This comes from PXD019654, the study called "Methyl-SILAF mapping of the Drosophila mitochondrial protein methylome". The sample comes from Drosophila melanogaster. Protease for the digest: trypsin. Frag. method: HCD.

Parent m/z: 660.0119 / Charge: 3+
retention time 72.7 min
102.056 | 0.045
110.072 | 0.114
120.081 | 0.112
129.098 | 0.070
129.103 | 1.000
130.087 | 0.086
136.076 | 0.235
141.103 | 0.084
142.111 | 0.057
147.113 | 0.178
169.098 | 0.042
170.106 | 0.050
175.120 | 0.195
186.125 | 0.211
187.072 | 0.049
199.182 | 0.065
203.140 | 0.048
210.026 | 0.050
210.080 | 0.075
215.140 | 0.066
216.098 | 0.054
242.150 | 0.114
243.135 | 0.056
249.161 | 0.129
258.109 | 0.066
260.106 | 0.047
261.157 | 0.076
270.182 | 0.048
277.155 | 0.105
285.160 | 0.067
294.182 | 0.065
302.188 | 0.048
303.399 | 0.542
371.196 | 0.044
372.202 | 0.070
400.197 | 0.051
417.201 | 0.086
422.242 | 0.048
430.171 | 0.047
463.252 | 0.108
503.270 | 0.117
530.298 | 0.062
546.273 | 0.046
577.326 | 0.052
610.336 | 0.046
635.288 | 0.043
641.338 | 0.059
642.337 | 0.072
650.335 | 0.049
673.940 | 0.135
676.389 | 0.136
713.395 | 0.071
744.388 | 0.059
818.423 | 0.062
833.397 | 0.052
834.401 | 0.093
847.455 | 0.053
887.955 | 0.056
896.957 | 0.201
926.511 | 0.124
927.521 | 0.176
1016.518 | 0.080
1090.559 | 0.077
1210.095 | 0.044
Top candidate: GKGTFDNGFKGGVHITTNK, 90%
Elemental formula: C87H136N26O27; Error: +3.6 ppm; Explained intensity: 37%; Protein match: Succinate--CoA ligase [GDP-forming] subunit beta, mitochondrial (ScsbetaG, Q9V470); Organism: Drosophila melanogaster; Observed mass: 1977.014 Da; Order not shown by the fragments: G1-K2, G3-F5, D6-K10, G11-V13, H14-I15
Fragment ions: 110.072 imm. H, 120.081 imm. F, 129.103 y_1-H2O, 130.087 y_1-NH3, 147.113 y_1, 169.098 b_2-NH3, 186.125 b_2, 261.157 y_2, 463.252 y_4, 546.273 b_11-H2O^2+, 713.395 y_6, 744.388 y_14^2+, 887.955 y_17-H2O^2+, 896.957 y_17^2+, 926.511 y_9